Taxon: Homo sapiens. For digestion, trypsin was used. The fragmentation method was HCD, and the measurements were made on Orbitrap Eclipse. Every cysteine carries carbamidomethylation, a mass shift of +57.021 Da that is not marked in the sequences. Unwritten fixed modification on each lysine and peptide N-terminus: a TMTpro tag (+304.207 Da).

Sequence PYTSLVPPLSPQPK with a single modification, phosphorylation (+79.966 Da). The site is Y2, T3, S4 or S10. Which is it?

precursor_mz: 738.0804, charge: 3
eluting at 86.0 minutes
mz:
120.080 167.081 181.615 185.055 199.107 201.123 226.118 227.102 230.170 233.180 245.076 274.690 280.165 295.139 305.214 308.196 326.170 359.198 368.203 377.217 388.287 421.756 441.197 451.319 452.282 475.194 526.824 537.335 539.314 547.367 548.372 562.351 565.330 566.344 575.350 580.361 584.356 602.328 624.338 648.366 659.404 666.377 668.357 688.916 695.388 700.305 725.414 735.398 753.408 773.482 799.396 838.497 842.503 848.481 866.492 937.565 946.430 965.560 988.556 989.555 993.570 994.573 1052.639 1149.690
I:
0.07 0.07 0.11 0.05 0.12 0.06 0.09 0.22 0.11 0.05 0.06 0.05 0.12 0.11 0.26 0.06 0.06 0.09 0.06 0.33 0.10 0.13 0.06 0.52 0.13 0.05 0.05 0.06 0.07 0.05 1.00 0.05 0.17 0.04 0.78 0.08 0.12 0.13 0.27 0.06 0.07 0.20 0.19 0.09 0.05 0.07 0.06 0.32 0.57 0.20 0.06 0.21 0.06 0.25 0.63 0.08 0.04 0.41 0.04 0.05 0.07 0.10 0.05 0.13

The modification resides on S10; written in full, PYTSLVPPLS[Phospho]PQPK. For b4 at 753.408, b5 at 866.492 and b6 at 965.560, S10 gives a match and placement on S4 gives none. When tested against b4 at 753.408, b5 at 866.492 and b6 at 965.560, the placement at S10 holds and the placement at T3 does not. Placement on S10 fits b4 at 753.408, b5 at 866.492 and b6 at 965.560; placement on Y2 does not.

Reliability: very high
Ions assigned: y1 (451.319), y2 (548.372), y2++ (274.690), y4 (773.482), y8++ (624.338), b2 (565.330), b3 (666.377), b4 (753.408), b5 (866.492), b6 (965.560), y3-NH3 (659.404), y5-H3PO4 (842.503), y5-H3PO4++ (421.756), y7-H3PO4 (1052.639), y7-H3PO4++ (526.824), y8-H3PO4 (1149.690), y8-H3PO4++ (575.350), b3-H2O (648.366), b4-H2O (735.398), b5-H2O (848.481), a2 (537.335), a4 (725.414), a5 (838.497), a6 (937.565), int SL (201.123), int PQ (226.118), int PPL (308.196), int PPLS[Phospho] (475.194), int PPLS[Phospho]PQ (700.305), cleaved tag (305.214)